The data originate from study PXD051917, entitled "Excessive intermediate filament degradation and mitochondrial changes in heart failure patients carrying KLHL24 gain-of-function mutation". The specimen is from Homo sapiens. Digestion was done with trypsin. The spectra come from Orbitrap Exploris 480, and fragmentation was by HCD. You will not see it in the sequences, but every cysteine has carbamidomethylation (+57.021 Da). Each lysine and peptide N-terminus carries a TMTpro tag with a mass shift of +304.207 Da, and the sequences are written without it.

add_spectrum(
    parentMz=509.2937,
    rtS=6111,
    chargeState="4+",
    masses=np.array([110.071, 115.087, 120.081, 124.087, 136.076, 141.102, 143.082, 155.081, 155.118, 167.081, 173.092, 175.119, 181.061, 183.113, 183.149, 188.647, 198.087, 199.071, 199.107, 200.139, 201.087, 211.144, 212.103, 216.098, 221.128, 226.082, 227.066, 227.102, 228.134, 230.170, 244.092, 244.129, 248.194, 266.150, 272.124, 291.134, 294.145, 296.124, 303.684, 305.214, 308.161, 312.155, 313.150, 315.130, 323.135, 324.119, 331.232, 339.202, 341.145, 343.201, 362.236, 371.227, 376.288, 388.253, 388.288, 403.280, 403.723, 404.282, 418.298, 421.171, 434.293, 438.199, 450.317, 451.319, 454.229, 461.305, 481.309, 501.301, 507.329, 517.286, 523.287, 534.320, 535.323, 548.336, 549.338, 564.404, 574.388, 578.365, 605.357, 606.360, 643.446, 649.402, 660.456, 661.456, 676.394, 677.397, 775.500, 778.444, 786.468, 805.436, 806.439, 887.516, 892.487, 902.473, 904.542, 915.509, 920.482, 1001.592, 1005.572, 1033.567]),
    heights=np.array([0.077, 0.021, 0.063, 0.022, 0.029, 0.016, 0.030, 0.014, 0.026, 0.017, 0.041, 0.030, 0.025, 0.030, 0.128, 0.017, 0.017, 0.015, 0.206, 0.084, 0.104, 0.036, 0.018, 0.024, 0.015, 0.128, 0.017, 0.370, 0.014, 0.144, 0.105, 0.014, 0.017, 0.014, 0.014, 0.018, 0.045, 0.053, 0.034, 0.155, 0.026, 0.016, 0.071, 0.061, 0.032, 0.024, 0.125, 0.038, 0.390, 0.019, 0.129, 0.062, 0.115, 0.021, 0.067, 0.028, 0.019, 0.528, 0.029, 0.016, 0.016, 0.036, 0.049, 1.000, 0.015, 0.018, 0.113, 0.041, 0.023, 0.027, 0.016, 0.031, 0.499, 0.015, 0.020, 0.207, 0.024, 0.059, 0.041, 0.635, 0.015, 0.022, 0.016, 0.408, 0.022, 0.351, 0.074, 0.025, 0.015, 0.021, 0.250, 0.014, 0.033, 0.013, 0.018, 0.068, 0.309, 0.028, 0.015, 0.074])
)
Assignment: VMAAENIPENPLK
P(correct): 0.99
Next best: -
Formula: C78[13C]14H154N18[15N]4O26S | Bonds covered: 12 of 12 | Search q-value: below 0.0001 | Source protein: Signal transducer and activator of transcription 1-alpha/beta (STAT1, P42224) | Residues: 653-665 | Organism: Homo sapiens | Measured neutral mass: 2033.146 Da | Order taken from the database: none
Ion assignments: 451.319 y1, 564.404 y2, 661.456 y3, 331.232 y3(2+), 775.500 y4, 388.253 y4(2+), 904.542 y5, 1001.592 y6, 501.301 y6(2+), 404.282 b1, 535.323 b2, 606.360 b3, 677.397 b4, 806.439 b5, 920.482 b6, 1033.567 b7, 434.293 y1-17, 643.446 y3-18, 887.516 y5-17, 902.473 b6-18, 376.288 a1, 507.329 a2, 578.365 a3, 649.402 a4, 778.444 a5, 892.487 a6, 1005.572 a7, 115.087 internal-AA-28, 143.082 internal-AA, 173.092 internal-AE-28, 183.149 internal-IP-28, 199.107 internal-PE-28, 200.139 internal-NI-28, 201.087 internal-AE, 211.144 internal-IP, 212.103 internal-NP, 216.098 internal-EN-28, 226.082 internal-EN-18, 227.102 internal-PE, 228.134 internal-NI, 244.092 internal-EN, 272.124 internal-AAE, 315.130 internal-AEN, 323.135 internal-PEN-18, 341.145 internal-PEN, 438.199 internal-PENP, 454.229 internal-ENIP, 305.214 tag ion